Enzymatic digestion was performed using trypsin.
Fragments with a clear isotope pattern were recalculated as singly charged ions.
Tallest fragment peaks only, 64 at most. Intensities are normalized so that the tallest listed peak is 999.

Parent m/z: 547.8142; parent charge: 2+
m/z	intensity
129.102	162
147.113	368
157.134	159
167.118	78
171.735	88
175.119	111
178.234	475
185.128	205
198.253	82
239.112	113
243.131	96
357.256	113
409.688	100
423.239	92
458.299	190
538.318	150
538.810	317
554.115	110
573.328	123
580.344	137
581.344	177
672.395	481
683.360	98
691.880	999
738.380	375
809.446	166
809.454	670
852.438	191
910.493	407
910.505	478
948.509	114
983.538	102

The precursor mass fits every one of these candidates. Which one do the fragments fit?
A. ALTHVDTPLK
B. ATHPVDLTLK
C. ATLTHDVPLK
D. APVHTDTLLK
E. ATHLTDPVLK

Answer: A (ALTHVDTPLK). For the b and y ions, the match counts are 11 for A, 2 for B, 5 for C, 2 for D and 4 for E.

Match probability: 99%
What each peak is: 147.11 [y1], 357.26 [y3], 458.30 [y4], 573.33 [y5], 672.40 [y6], 809.45 [y7], 910.49 [y8], 185.13 [b2], 423.24 [b4], 738.38 [b7], 948.51 [b9], 129.10 [y1-H2O], 167.12 [b2-H2O], 157.13 [a2], 538.81 [p-H2O^2+]